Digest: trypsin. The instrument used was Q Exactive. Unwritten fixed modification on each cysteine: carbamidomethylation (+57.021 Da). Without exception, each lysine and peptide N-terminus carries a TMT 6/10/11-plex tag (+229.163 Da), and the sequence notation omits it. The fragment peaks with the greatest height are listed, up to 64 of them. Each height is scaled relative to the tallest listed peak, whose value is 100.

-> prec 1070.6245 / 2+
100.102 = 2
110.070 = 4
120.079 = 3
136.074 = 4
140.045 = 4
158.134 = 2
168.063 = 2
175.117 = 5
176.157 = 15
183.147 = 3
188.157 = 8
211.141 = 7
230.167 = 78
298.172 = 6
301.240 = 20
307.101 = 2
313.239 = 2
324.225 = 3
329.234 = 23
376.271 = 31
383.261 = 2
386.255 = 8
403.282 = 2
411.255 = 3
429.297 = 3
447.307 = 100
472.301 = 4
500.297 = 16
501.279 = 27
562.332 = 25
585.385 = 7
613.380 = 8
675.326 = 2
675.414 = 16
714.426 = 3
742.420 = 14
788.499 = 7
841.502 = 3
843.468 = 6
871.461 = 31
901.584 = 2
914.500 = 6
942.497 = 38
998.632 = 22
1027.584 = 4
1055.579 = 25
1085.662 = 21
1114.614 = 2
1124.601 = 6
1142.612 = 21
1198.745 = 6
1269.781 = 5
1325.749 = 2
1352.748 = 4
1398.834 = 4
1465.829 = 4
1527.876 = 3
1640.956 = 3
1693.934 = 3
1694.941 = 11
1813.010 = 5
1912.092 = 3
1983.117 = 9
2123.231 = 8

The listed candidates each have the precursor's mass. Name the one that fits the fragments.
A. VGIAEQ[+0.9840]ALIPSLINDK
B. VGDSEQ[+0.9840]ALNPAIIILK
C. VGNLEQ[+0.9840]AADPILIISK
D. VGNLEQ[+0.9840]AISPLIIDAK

D, sequence VGNLEQ[+0.9840]AISPLIIDAK.

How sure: 0.99
Ions assigned: internal PL-CO (183.147), internal PL (211.141), tag ion (230.167), internal ISP (298.172), a1 (301.240), internal PLI (324.225), b1 (329.234), y1 (376.271), b2 (386.255), internal ISPL (411.255), y2-H2O (429.297), y2 (447.307), a3 (472.301), b3 (500.297), y3 (562.332), a4 (585.385), b4 (613.380), y4 (675.414), a5 (714.426), b5 (742.420), y5 (788.499), a6 (843.468), b6 (871.461), y6 (901.584), a7 (914.500), b7 (942.497), y7 (998.632), a8 (1027.584), b8 (1055.579), y8 (1085.662), a9 (1114.614), b9-H2O (1124.601), b9 (1142.612), y9 (1198.745), y10 (1269.781), b11 (1352.748), y11 (1398.834), b12 (1465.829), y12 (1527.876), y13 (1640.956), b14 (1693.934)